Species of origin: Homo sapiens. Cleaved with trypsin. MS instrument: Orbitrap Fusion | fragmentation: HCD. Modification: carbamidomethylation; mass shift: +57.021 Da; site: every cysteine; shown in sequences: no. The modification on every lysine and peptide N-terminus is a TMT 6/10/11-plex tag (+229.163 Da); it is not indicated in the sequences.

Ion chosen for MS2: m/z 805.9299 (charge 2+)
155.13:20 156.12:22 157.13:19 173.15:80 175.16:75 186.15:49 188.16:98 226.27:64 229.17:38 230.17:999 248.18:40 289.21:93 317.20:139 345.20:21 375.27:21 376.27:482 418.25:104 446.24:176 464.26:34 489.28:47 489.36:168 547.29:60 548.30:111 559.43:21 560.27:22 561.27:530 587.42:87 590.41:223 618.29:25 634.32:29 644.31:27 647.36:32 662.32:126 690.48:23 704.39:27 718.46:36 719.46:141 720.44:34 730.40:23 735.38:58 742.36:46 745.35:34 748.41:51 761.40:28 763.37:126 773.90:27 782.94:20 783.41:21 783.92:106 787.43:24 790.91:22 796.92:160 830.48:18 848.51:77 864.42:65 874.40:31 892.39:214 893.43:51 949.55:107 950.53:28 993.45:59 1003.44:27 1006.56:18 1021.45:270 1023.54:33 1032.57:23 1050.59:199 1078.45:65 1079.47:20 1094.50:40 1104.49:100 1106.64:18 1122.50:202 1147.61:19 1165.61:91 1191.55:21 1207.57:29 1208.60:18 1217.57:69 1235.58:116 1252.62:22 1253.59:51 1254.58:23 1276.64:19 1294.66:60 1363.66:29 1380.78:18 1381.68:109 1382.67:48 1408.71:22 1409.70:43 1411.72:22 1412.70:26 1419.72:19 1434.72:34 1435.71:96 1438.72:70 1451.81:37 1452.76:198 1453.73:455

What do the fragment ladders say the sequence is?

The precursor m/z of 805.9299 at charge 2+ translates to a neutral mass of 1609.845 Da.

y series | from C-terminus | start H2O + H+ (19.018):
y1 376.27: +357.25 = K(+229.16)
y2 489.36: +113.09 = L/I
y3 590.41: +101.05 = T
y? 949.55: +359.14 = an unassigned stretch
y? 1050.59: +101.04 = T
y? 1165.61: +115.02 = D
y? 1294.66: +129.05 = E
Spacing between the final y ion and MH+: 316.19 = S with the terminal +229.16

b ions read from the N-terminal end; the starting point is a proton (1.007):
b1 317.20: +316.19 = S with the terminal +229.16
b2 446.24: +129.04 = E
b3 561.27: +115.03 = D
b4 662.32: +101.05 = T
b5 763.37: +101.05 = T
b7 1021.45: +258.08 = possibly E + E
b8 1122.50: +101.05 = T
b9 1235.58: +113.08 = L/I
Step from the final b ion to the whole peptide (MH+ - H2O): 357.26 = K(+229.16)

These steps get as far as SEDTT{258.08}TLK, leaving the gaps open. Mass does not tell L from I, so L stands for either.

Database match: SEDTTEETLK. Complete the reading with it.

The gap of 258.08 is EE, calculated 258.085.
Whole peptide: calculated 1609.845 Da, measured 1609.845.

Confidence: 99%
Annotation: 230.17 is tag ion | 289.21 is a1 | 317.20 is b1 | 376.27 is y1 | 418.25 is a2 | 446.24 is b2 | 489.36 is y2 | 561.27 is b3 | 590.41 is y3 | 634.32 is a4 | 644.31 is b4-H2O | 662.32 is b4 | 745.35 is b5-H2O | 763.37 is b5 | 796.92 is prec-H2O²⁺ | 830.48 is y5-H2O | 874.40 is b6-H2O | 949.55 is y6 | 1003.44 is b7-H2O | 1021.45 is b7 | 1032.57 is y7-H2O | 1050.59 is y7 | 1094.50 is a8 | 1104.49 is b8-H2O | 1122.50 is b8 | 1147.61 is y8-H2O | 1165.61 is y8 | 1217.57 is b9-H2O | 1235.58 is b9 | 1276.64 is y9-H2O | 1294.66 is y9